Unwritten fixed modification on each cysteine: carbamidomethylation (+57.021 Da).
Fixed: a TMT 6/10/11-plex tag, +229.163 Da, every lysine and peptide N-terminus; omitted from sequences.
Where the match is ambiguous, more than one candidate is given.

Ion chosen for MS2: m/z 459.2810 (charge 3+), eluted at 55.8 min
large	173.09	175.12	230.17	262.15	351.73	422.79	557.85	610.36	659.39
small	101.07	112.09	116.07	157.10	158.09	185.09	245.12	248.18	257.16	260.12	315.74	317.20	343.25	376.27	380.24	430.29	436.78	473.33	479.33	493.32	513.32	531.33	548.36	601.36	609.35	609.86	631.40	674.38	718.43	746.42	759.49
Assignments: y1 +R (175.12) | y2 +S (262.15) | y6 (674.38) | b2^2 +KD (351.73) | b3^2 +G (380.24) | b4^2 +I (436.78) | b5^2 +L (493.32) | b6^2 +E (557.85) | b7^2 +S (601.36) | y1-NH3 (158.09) | y2-NH3 (245.12) | immonium R-NH3 (112.09) | intact tag (230.17)
Putative peptide: KDGILESR (99%)
Chemical formula: C54[13C]8H108N14[15N]2O18; Calculated mass: 1374.8237 Da; Precursor error: -1.8 ppm; Share of listed intensity explained: 43%; Backbone bonds with an ion: 6 of 7; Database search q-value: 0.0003; Source protein: Complement C3 (C3, A0ABI8ASK7); Position in protein: 427-434; Species: Felis catus; Measured neutral mass: 1374.821 Da; Order not fixed by the main ion series: K1-D2

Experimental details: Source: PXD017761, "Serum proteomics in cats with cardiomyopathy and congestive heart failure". The sample was obtained from Felis catus. The sample: material: serum. The proteins were cleaved with trypsin. Instrument used: Q Exactive.